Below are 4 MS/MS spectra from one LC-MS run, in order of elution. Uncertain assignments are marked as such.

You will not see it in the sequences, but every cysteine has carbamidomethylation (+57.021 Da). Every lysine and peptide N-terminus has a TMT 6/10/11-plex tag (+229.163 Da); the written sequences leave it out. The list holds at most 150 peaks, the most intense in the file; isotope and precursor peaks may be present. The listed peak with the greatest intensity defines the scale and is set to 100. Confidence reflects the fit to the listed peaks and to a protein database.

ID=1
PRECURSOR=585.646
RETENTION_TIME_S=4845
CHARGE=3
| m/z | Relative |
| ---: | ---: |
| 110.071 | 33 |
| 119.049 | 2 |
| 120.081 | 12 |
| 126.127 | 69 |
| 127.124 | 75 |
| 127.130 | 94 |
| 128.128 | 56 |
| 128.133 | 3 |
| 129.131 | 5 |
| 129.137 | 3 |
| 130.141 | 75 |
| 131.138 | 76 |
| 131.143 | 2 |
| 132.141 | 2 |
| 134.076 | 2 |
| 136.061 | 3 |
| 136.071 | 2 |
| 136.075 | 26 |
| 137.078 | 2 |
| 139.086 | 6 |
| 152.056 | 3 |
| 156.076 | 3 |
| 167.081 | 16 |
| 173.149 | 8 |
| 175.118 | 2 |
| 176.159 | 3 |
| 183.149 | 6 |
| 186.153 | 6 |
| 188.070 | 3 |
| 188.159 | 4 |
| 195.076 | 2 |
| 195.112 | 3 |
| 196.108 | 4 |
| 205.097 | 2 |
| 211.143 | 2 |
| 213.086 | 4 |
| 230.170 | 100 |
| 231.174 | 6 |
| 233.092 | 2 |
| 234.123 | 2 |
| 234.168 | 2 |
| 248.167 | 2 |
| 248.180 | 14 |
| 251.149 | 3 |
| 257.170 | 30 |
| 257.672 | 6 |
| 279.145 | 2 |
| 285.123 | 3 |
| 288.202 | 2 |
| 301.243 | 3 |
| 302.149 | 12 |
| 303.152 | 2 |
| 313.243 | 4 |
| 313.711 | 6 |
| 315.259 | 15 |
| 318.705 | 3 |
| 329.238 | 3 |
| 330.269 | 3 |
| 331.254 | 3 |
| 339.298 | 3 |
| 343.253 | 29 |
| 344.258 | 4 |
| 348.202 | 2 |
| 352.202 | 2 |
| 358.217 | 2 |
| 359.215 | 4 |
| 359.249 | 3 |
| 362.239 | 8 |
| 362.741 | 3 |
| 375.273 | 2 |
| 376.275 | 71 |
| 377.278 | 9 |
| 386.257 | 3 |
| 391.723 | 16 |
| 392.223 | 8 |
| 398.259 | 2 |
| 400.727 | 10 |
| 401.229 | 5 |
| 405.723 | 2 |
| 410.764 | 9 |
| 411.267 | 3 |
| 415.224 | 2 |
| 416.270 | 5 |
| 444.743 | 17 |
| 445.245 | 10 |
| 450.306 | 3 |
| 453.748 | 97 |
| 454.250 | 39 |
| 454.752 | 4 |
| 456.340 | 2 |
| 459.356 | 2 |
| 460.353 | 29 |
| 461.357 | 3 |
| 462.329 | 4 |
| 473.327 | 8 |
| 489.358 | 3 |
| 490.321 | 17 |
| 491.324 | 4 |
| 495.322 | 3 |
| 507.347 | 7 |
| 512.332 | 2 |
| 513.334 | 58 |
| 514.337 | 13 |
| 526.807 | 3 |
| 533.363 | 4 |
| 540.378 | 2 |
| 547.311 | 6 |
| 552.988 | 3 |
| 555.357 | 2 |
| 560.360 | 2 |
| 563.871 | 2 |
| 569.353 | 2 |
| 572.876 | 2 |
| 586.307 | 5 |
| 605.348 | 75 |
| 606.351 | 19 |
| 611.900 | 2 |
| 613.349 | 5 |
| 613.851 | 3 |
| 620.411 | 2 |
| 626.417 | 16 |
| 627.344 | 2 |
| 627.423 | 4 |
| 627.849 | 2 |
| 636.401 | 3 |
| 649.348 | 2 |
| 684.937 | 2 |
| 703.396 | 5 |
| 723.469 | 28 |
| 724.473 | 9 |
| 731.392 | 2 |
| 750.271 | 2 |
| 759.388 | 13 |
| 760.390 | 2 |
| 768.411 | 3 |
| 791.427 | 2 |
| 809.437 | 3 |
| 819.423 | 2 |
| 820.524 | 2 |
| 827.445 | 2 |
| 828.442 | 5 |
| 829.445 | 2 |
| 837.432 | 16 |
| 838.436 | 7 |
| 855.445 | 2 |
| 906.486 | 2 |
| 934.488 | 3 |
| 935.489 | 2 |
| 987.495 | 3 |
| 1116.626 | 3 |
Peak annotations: 376.275 (y1 +K), 513.334 (y2 +H), 257.170 (y2²⁺), 626.417 (y3 +L), 313.711 (y3²⁺), 723.469 (y4 +P), 362.239 (y4²⁺), 820.524 (y5 +P), 410.764 (y5²⁺), 343.253 (b1 +L), 490.321 (b2 +F), 605.348 (b3 +D), 768.411 (b4 +Y), 359.249 (y1-NH3), 495.322 (y2-H2O), 526.807 (y7-H3PO4²⁺), 837.432 (b5-H3PO4), 934.488 (b6-H3PO4), 315.259 (a1), 462.329 (a2), 552.988 (precursor-H3PO4³⁺), 183.149 (int(PL-CO)), 195.112 (int(PP)), 211.143 (int(PL)), 251.149 (int(LH)), 348.202 (int(PLH)), 110.071 (immonium H), 120.081 (immonium F), 136.075 (immonium Y), 230.170 (intact tag), 126.127 (tag reporter), 127.124 (tag reporter), 127.130 (tag reporter), 128.128 (tag reporter), 128.133 (tag reporter), 129.131 (tag reporter), 129.137 (tag reporter), 130.141 (tag reporter), 131.138 (tag reporter), 131.143 (tag reporter), 132.141 (tag reporter iso1), 137.078 (immonium Y iso1), 231.174 (intact tag iso1), 257.672 (y2²⁺ iso1), 344.258 (b1 iso1), 362.741 (y4²⁺ iso1), 377.278 (y1 iso1), 411.267 (y5²⁺ iso1), 491.324 (b2 iso1), 514.337 (y2 iso1), 606.351 (b3 iso1), 627.423 (y3 iso1), 724.473 (y4 iso1), 838.436 (b5-H3PO4 iso1), 935.489 (b6-H3PO4 iso1)
Proposed peptides:
1. LFDYS[Phospho]PPLHK [0.99]

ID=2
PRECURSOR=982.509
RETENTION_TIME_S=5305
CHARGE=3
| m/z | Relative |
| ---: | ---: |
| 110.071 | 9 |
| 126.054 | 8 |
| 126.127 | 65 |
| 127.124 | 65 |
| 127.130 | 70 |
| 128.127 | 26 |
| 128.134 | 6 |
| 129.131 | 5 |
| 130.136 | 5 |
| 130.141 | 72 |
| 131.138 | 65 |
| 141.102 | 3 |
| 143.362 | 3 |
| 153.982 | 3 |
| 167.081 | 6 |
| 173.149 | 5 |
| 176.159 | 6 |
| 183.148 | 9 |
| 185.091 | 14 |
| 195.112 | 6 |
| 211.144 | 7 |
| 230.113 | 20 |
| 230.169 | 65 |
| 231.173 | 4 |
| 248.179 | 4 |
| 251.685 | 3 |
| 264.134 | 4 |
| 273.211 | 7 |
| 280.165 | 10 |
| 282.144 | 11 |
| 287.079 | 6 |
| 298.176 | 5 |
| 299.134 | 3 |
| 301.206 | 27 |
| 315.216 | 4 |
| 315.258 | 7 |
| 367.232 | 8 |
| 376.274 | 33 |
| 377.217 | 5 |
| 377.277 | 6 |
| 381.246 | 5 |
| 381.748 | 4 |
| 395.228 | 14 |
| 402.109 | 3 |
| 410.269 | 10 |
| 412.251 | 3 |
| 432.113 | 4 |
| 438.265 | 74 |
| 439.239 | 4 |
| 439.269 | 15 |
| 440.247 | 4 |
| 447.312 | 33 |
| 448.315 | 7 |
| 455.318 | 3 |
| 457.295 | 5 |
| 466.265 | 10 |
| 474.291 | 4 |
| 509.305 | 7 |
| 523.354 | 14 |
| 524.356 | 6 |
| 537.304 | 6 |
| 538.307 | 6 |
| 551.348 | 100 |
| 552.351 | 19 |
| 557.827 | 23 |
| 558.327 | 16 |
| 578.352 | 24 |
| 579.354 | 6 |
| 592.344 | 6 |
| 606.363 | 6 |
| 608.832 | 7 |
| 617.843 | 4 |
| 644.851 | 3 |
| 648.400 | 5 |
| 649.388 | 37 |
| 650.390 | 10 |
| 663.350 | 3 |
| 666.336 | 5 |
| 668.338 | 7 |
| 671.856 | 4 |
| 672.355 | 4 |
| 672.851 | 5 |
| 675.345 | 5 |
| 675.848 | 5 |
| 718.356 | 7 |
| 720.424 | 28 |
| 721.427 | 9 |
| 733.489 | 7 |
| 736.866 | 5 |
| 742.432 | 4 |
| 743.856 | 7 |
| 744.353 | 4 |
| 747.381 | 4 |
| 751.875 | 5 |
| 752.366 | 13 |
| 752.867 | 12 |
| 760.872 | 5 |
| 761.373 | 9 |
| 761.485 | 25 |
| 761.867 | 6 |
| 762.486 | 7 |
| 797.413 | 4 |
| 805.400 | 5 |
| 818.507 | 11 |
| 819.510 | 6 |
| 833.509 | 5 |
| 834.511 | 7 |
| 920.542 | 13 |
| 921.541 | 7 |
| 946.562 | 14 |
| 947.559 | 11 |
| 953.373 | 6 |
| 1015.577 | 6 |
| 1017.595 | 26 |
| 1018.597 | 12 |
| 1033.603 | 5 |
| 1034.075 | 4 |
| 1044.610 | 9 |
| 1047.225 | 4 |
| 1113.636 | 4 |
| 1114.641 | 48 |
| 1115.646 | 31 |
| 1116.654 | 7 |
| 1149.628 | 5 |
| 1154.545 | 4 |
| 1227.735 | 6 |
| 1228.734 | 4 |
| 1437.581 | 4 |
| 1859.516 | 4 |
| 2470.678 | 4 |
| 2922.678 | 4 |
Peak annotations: 376.274 (y1 +K), 447.312 (y2 +A), 578.352 (y3 +M), 649.388 (y4 +A), 720.424 (y5 +A), 833.509 (y6 +L), 920.542 (y7 +S), 1017.595 (y8 +P), 509.305 (y8²⁺), 1114.641 (y9 +P), 557.827 (y9²⁺), 1227.735 (y10 +L), 301.206 (b1 +A), 438.265 (b2 +H), 551.348 (b3 +L), 648.400 (b4 +P), 761.485 (b5 +L), 381.246 (b5²⁺), 818.507 (b6 +G), 946.562 (b7 +Q), 1033.603 (b8 +S), 1015.577 (b8-H2O), 608.832 (b10-H3PO4²⁺), 760.872 (b13-H3PO4²⁺), 273.211 (a1), 410.269 (a2), 523.354 (a3), 733.489 (a5), 167.081 (int(PS-H2O)), 183.148 (int(LP-CO)), 185.091 (int(PS)), 195.112 (int(PP)), 211.144 (int(LP)), 264.134 (int(PPS-H2O)), 280.165 (int(PSL-H2O)), 282.144 (int(PPS)), 298.176 (int(PSL)), 395.228 (int(LPPS)), 440.247 (int(PSLAA)), 466.265 (int(PPSLA)), 537.304 (int(PPSLAA)), 110.071 (immonium H), 230.169 (intact tag), 126.127 (tag reporter), 127.124 (tag reporter), 127.130 (tag reporter), 128.127 (tag reporter), 128.134 (tag reporter), 129.131 (tag reporter), 130.136 (tag reporter), 130.141 (tag reporter), 131.138 (tag reporter), 231.173 (intact tag iso1), 377.277 (y1 iso1), 381.748 (b5²⁺ iso1), 439.269 (b2 iso1), 448.315 (y2 iso1), 524.356 (a3 iso1), 538.307 (int(PPSLAA) iso1), 552.351 (b3 iso1), 558.327 (y9²⁺ iso1), 579.354 (y3 iso1), 650.390 (y4 iso1), 721.427 (y5 iso1), 761.373 (b13-H3PO4²⁺ iso1), 762.486 (b5 iso1), 819.510 (b6 iso1), 834.511 (y6 iso1), 921.541 (y7 iso1), 947.559 (b7 iso1), 1018.597 (y8 iso1), 1115.646 (y9 iso1), 1116.654 (y9 iso2), 1228.734 (y10 iso1)
Proposed peptides:
1. AHLPLGQSNS[Phospho]CGSVLPPSLAAMAK picked at isotope +1 [0.75]
2. AHLPLGQSNSCGS[Phospho]VLPPSLAAMAK picked at isotope +1 [0.20]
3. AHLPLGQS[Phospho]NSCGSVLPPSLAAMAK picked at isotope +1 [0.05]
Too few site-determining ions to place the modification firmly.

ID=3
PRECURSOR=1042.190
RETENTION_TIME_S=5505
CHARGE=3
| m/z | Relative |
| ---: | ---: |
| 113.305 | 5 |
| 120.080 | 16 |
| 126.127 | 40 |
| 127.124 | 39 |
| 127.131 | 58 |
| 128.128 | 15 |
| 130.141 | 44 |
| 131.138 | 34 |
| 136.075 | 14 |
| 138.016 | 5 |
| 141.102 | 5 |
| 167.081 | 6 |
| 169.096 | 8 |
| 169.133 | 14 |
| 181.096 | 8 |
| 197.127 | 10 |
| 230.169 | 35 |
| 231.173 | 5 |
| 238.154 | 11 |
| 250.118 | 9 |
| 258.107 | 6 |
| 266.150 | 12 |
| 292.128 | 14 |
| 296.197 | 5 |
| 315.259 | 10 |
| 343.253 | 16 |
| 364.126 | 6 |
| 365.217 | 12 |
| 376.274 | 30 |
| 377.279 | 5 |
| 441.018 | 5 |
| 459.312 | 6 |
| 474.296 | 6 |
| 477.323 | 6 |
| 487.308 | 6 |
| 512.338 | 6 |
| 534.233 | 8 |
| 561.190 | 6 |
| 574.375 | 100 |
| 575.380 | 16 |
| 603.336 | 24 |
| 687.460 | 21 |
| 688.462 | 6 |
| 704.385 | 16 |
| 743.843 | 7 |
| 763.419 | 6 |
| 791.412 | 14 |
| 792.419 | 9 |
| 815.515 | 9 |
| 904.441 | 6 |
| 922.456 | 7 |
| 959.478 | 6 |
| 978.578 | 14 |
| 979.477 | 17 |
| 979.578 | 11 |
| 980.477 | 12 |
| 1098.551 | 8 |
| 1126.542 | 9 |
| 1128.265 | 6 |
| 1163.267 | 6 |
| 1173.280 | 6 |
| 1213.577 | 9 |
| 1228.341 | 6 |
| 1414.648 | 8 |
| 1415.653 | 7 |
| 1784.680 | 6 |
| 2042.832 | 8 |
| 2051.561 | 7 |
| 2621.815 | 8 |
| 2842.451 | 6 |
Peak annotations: 376.274 (y1 +K), 477.323 (y2 +T), 574.375 (y3 +P), 687.460 (y4 +L), 815.515 (y5 +Q), 978.578 (y6 +Y), 343.253 (b1 +L), 474.296 (b2 +M), 603.336 (b3 +E), 704.385 (b4 +T), 791.412 (b5 +S), 922.456 (b6 +M), 979.477 (b7 +G), 1126.542 (b8 +F), 1213.577 (b9 +S), 1414.648 (b11 +SN), 459.312 (y2-H2O), 904.441 (b6-H2O), 315.259 (a1), 763.419 (a5), 1098.551 (a8), 141.102 (int(AP-CO)), 169.096 (int(AP)), 169.133 (int(PV-CO)), 197.127 (int(PV)), 292.128 (int(YQ)), 296.197 (int(PVV)), 364.126 (int(S[Phospho]PV)), 120.080 (immonium F), 136.075 (immonium Y), 230.169 (intact tag), 126.127 (tag reporter), 127.124 (tag reporter), 127.131 (tag reporter), 128.128 (tag reporter), 130.141 (tag reporter), 131.138 (tag reporter), 231.173 (intact tag iso1), 377.279 (y1 iso1), 575.380 (y3 iso1), 688.462 (y4 iso1), 792.419 (b5 iso1), 979.578 (y6 iso1), 980.477 (b7 iso1), 1415.653 (b11 iso1)
Proposed peptides:
1. LMETSMGFSSNAPTS[Phospho]PVVYQLPTK picked at isotope +1 [0.80]
2. LMETSMGFSSNAPT[Phospho]SPVVYQLPTK picked at isotope +1 [0.15]
Too few site-determining ions to place the modification firmly.

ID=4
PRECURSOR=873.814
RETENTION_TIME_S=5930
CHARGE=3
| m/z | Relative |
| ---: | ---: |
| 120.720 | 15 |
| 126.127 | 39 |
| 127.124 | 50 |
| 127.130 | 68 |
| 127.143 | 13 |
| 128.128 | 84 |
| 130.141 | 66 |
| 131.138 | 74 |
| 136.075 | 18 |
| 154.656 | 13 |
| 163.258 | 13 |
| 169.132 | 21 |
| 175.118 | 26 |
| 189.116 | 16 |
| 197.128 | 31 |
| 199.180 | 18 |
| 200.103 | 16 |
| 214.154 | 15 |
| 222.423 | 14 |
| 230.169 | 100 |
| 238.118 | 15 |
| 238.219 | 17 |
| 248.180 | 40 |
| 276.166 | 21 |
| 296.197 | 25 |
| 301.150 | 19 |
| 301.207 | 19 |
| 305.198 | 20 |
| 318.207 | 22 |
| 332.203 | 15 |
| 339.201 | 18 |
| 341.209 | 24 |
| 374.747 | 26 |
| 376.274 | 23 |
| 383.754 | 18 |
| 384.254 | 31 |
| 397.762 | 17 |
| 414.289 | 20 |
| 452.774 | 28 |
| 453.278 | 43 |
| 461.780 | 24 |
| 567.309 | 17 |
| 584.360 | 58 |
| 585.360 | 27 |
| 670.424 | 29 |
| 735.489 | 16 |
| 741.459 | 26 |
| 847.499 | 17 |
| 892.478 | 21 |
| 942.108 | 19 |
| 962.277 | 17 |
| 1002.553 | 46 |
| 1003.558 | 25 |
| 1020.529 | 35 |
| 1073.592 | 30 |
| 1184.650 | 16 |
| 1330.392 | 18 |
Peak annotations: 175.118 (y1 +R), 276.166 (y2 +T), 670.424 (y6), 741.459 (y7 +A), 1002.553 (y10 +SSS), 1073.592 (y11 +A), 301.207 (b1 +A), 414.289 (b2 +L), 892.478 (b6), 1020.529 (b7 +Q), 584.360 (b4-H3PO4), 296.197 (int(PVV)), 301.150 (int(ATQ)), 339.201 (int(PLQ)), 230.169 (intact tag), 126.127 (tag reporter), 127.124 (tag reporter), 127.130 (tag reporter), 128.128 (tag reporter), 130.141 (tag reporter), 131.138 (tag reporter), 585.360 (b4-H3PO4 iso1), 1003.558 (y10 iso1)
Proposed peptides:
1. ALTS[Phospho]PLQLLATQASSSAPVVVTR [0.80]
2. ALT[Phospho]SPLQLLATQASSSAPVVVTR [0.20]
Too few site-determining ions to place the modification firmly.

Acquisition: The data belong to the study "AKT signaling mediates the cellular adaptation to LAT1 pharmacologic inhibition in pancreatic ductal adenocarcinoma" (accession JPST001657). organism=Homo sapiens. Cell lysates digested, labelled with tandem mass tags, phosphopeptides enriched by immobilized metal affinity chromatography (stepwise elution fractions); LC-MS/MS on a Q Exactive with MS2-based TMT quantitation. Proteins were proteolysed with trypsin. The peptides were measured on Q Exactive.